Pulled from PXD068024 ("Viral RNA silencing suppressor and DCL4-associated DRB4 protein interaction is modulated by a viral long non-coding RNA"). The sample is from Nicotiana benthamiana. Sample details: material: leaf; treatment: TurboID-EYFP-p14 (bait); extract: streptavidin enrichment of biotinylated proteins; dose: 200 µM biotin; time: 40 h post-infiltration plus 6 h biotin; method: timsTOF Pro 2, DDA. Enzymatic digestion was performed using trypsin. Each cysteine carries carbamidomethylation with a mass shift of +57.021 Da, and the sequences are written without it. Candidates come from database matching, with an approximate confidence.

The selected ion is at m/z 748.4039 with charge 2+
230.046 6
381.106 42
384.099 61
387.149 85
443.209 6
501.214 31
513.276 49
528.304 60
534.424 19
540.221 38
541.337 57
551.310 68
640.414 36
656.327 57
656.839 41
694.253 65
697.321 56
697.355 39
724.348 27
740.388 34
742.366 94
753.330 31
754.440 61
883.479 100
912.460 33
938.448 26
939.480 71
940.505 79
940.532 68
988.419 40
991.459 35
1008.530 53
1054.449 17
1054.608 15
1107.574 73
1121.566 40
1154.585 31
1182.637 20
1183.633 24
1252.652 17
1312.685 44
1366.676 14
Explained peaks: y5 = 541.337, y6 +V = 640.414, y7 +N = 754.440, y8 +E = 883.479, y9 +G = 940.505, y11 +EL = 1182.637, b4 = 443.209, b7 +LGE = 742.366, b12 = 1252.652, b7-H2O = 724.348, b9-NH3 = 938.448, b11-H2O = 1121.566, y11 M+1 = 1183.633
Match: LAEELGENVPSLPK (99%)
Matched intensity: 31%
Backbone bonds with an ion: 8 of 13
Residues the ladder does not order: L1-E3, P10-L12, P13-K14